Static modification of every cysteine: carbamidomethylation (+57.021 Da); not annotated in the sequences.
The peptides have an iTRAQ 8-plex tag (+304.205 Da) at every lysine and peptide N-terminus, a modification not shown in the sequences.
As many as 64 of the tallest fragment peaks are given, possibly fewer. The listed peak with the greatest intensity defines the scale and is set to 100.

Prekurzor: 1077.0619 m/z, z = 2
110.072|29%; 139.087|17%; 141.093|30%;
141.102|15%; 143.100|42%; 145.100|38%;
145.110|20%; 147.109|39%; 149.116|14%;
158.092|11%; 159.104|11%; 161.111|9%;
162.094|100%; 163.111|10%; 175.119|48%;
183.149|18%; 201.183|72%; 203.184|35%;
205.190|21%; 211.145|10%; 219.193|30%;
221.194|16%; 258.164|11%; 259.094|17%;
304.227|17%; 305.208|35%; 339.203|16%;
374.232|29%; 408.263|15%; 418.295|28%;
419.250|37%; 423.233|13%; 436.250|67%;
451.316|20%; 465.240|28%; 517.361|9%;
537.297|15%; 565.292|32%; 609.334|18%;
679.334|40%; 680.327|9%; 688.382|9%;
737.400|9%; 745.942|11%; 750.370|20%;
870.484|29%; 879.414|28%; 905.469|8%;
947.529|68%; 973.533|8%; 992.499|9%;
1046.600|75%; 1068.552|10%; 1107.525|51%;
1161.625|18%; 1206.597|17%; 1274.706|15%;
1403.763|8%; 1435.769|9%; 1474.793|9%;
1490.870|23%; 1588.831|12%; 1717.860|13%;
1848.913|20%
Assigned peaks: y1 (175.119); y3 (423.233); y5 (609.334); y6 (737.400); y8 (947.529); y9 (1046.600); y10 (1161.625); y11 (1274.706); y12 (1403.763); y13 (1474.793); y14 (1588.831); y15 (1717.860); b1 (436.250); b2 (565.292); b3 (679.334); b4 (750.370); b5 (879.414); b6 (992.499); b7 (1107.525); b8 (1206.597); y1-NH3 (158.092); a1 (408.263); a2 (537.297); precursor-NH3++ (1068.552); internal PIQ (339.203)
Peptide call: MENAELDVPIQSVFTR (very high, 99%)
Modifications: only the fixed ones | Formula: C87[13C]7H153N24[15N]O30S | Monoisotopic mass: 2152.1141 Da | Precursor error: -2.3 ppm | Share of listed intensity explained: 41% | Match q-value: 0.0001 | Taxon: Homo sapiens | Order not fixed by the main ion series: P9-I10, S12-V13, F14-T15

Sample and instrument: Material from Homo sapiens was analysed. Conditions of this sample: material: uterosacral ligament connective tissue. The peptides come from proteins digested with trypsin. Acquisition instrument: Q Exactive.